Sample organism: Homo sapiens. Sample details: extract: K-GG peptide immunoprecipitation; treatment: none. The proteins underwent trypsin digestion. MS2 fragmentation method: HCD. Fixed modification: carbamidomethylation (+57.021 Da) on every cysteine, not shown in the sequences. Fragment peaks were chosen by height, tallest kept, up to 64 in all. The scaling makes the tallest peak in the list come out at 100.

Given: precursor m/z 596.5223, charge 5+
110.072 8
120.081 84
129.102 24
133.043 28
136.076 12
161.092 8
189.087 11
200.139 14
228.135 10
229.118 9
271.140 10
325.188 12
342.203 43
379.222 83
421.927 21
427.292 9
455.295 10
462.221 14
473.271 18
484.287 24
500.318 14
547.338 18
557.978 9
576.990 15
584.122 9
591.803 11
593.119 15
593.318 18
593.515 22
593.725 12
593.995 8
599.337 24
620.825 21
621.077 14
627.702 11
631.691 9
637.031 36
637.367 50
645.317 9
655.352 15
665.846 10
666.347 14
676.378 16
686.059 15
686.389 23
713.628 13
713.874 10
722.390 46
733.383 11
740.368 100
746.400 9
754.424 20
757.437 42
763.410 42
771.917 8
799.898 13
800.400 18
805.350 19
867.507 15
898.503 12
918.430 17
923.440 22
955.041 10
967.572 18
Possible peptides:
  KKKDPNAPKRPPSGFFLFCSEFRPK (fairly confident)
Modifications: only the fixed ones
Error: +0.1 ppm
Share of listed intensity explained: 37%
Source protein: High mobility group protein B3 (HMGB3, O15347)
Organism: Homo sapiens
Neutral mass: 2977.575 Da
Stretches of unproven order: K3-D4, P5-F16, F22-K25
Fragment assignments:
m/z 120.08: immonium F
m/z 637.37: b17(3+) M+1
m/z 763.41: y6
m/z 637.03: b17(3+)
m/z 133.04: immonium C(cam)
m/z 599.34: b16(3+)
m/z 129.10: b2(2+)
m/z 686.39: b18(3+) M+1
m/z 593.52: precursor-17(5+) M+2
m/z 923.44: y7
m/z 547.34: y4
m/z 593.32: precursor-17(5+) M+1
m/z 676.38: y5
m/z 686.06: b18(3+)
m/z 593.12: precursor-17(5+)
m/z 500.32: b4
m/z 462.22: y7(2+)
m/z 898.50: b16(2+)
m/z 955.04: b17(2+)